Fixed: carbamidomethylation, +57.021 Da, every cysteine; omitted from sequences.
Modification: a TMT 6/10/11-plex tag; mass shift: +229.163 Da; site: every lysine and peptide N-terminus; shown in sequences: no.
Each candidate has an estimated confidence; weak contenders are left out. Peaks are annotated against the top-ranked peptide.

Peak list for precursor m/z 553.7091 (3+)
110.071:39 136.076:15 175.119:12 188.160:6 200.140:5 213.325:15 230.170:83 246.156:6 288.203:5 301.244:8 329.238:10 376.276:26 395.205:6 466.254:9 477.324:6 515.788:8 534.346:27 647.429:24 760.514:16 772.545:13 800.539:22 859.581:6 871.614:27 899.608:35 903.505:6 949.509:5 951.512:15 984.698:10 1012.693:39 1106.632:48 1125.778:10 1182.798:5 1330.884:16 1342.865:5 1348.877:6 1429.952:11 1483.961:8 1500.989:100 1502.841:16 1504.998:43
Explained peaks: 230.170 intact tag; 301.244 a1; 329.238 b1; 376.276 y1; 477.324 y2; 534.346 y3; 647.429 y4; 760.514 y5; 772.545 a3; 800.539 b3; 859.581 y6; 871.614 a4; 899.608 b4; 984.698 a5; 1012.693 b5; 1125.778 b6; 1182.798 b7; 1330.884 y8
Candidate: VNKVIIGTK - 99%
Chemical formula: C68[13C]12H142N15[15N]3O18
Calculated monoisotopic mass: 1658.1063 Da
Cleavages seen: 7 of 8
Protein: Translation initiation factor eIF2B subunit beta (EIF2B2, P49770)
Species: Homo sapiens
Order taken from the database: N2-K3

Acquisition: Sampled organism(s): Homo sapiens. Recorded for this sample: material: esophageal biopsy; multiplexed: Barrett's esophagus, paired adjacent normal and non-Barrett's control biopsies. Cleavage enzyme: trypsin. For these measurements the instrument was Q Exactive HF-X. Fragments with a clear isotope pattern were recalculated as singly charged ions.